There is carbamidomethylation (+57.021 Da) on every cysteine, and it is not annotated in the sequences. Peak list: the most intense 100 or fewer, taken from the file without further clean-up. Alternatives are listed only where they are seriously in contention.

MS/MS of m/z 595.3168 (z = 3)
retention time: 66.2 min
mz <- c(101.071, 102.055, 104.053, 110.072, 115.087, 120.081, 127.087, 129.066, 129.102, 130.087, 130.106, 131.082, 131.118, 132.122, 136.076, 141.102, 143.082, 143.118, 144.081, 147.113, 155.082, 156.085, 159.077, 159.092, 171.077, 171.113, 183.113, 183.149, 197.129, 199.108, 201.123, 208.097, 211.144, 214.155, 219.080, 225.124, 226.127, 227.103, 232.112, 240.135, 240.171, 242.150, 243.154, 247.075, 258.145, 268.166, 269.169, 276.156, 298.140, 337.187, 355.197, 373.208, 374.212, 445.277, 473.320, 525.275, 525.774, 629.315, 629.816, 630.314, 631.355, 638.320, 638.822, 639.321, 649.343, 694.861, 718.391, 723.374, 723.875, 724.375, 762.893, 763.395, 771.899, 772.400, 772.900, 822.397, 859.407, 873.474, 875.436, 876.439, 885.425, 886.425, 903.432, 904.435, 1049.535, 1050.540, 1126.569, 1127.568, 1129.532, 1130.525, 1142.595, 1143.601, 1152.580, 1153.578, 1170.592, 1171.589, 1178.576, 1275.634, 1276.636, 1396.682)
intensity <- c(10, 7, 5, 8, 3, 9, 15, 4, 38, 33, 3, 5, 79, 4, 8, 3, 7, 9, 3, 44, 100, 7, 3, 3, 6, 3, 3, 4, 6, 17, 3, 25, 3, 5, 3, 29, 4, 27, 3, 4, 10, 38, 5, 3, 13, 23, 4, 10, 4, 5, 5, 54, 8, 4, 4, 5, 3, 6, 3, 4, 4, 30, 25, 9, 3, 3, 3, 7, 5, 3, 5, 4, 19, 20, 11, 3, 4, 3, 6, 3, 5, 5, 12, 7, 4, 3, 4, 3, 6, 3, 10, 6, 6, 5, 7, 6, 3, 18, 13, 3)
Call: LQPGLPEARFGSGTPEK, secure, 99%
Elemental formula: C79H126N22O25
Mass error: +1.2 ppm
Bond coverage: 10 of 16
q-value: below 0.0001
Protein's organism: Mus musculus
Labelled peaks:
| m/z | ion |
|---|---|
| 147.113 | y1 +K |
| 276.156 | y2 +E |
| 373.208 | y3 +P |
| 822.397 | y8 |
| 1049.535 | y10 +AR |
| 525.275 | y10(2+) |
| 1178.576 | y11 +E |
| 1275.634 | y12 +P |
| 638.320 | y12(2+) |
| 694.861 | y13(2+) +L |
| 723.374 | y14(2+) +G |
| 771.899 | y15(2+) +P |
| 242.150 | b2 +LQ |
| 129.102 | y1-H2O |
| 130.087 | y1-NH3 |
| 258.145 | y2-H2O |
| 355.197 | y3-H2O |
| 629.315 | y12-H2O(2+) |
| 762.893 | y15-H2O(2+) |
| 225.124 | b2-NH3 |
| 214.155 | a2 |
| 268.166 | PGL internal |
| 298.140 | PEA internal |
| 101.071 | Imm-Q |
| 102.055 | Imm-E |
| 120.081 | Imm-F |
| 130.106 | y1-H2O M+1 |
| 226.127 | b2-NH3 M+1 |
| 243.154 | b2 M+1 |
| 269.169 | PGL internal M+1 |
| 374.212 | y3 M+1 |
| 525.774 | y10(2+) M+1 |
| 629.816 | y12-H2O(2+) M+1 |
| 630.314 | y12-H2O(2+) M+2 |
| 638.822 | y12(2+) M+1 |
| 639.321 | y12(2+) M+2 |
| 723.875 | y14(2+) M+1 |
| 724.375 | y14(2+) M+2 |
| 763.395 | y15-H2O(2+) M+1 |
| 772.400 | y15(2+) M+1 |
| 772.900 | y15(2+) M+2 |
| 1050.540 | y10 M+1 |
| 1276.636 | y12 M+1 |

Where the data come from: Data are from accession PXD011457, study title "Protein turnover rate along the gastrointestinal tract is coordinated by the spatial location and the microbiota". The biological source of the sample is Mus musculus. Experimental condition: fraction: SAX fraction pH 11. The digesting enzyme was trypsin. Fragmentation | HCD.